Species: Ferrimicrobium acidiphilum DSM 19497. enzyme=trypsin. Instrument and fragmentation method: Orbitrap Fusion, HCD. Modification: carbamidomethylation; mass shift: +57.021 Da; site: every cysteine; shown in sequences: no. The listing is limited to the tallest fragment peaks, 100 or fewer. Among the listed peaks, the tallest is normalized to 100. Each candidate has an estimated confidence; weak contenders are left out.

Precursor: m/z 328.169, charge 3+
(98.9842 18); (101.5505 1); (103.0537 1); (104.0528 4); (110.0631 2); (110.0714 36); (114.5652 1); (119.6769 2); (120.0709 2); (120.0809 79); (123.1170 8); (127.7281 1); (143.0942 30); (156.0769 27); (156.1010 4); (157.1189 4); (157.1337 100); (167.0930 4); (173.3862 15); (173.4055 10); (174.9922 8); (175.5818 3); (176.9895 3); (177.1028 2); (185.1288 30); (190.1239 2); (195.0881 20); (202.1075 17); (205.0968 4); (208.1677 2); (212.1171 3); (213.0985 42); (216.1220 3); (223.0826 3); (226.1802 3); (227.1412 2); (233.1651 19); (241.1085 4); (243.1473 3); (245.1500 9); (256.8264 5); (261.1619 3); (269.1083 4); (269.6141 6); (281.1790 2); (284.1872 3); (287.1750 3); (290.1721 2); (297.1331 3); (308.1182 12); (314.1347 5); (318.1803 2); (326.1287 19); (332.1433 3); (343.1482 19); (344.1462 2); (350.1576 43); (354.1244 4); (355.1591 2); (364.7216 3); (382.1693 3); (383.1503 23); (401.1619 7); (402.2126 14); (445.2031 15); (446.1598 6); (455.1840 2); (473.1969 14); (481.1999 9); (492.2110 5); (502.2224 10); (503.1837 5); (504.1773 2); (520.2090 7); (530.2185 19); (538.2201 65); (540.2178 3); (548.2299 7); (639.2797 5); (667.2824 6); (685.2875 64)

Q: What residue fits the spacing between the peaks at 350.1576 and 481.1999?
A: A difference of 131.0423 is observed; it matches methionine (M), residue mass 131.0405.

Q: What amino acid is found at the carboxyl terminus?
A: Histidine, symbol H.

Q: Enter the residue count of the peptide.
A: 9 amino acid residues.

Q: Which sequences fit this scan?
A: IALFGMHGH (0.99)

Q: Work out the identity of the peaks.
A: immonium M at 104.0528, immonium H at 110.0714, immonium F at 120.0809, y1 at 156.0769, a2 at 157.1337, y3++ at 175.5818, internal FG-CO at 177.1028, b2 at 185.1288, y2-H2O at 195.0881, internal FG at 205.0968, y2 at 213.0985, internal LF-CO at 233.1651, internal LF at 261.1619, internal MH at 269.1083, y5++ at 269.6141, internal LFG at 318.1803, internal GMH at 326.1287, y6++ at 343.1482, y3 at 350.1576, internal GMHG at 383.1503, internal FGMH at 473.1969, y4 at 481.1999, y5 at 538.2201, y6 at 685.2875

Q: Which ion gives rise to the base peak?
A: It is a2 at m/z 157.1337: the first 2 residues (IA), charge 1+, minus CO.

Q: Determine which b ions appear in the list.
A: b2.

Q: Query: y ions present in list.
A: y1, y2, y3, y4, y5 and y6.